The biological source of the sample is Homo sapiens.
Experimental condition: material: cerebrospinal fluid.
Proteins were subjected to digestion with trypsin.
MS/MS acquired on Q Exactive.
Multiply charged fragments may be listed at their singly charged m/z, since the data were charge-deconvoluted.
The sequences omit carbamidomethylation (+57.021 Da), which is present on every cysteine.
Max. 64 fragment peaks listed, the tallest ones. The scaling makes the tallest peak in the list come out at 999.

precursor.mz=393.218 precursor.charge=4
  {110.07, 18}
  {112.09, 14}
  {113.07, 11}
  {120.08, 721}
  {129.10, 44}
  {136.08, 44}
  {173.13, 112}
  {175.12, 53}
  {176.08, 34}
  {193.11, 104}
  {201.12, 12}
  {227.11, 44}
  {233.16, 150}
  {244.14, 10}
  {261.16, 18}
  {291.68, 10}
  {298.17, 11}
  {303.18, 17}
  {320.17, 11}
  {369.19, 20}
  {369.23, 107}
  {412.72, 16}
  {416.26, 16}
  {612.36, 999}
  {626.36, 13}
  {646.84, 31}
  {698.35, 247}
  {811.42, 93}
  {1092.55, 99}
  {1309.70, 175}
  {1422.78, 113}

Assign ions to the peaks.
immonium R-NH3 at 112.09 | immonium F at 120.08 | int(LS-CO) at 173.13 | y1 at 175.12 | int(LS) at 201.12 | a2 at 233.16 | int(SR) at 244.14 | b2 at 261.16 | y5-NH3++ at 298.17 | int(RPD) at 369.19 | y3 at 369.23 | y7++ at 412.72 | y5 at 612.36 | y11-NH3++ at 646.84 | y9-NH3 at 1092.55 | y11 at 1309.70 | y12 at 1422.78

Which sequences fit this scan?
{"FLSIERPDSRPPR": "99%"}

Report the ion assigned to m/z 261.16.
The signal at m/z 261.16 corresponds to b2, namely the first 2 residues (FL), charge 1+.

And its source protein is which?
Complement C4-A (C4A, P0C0L4), residues 472 to 484; the same sequence is also encoded elsewhere (other genes: 1).

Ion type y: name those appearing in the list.
y1, y3, y5, y7, y11 and y12.

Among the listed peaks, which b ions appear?
b2.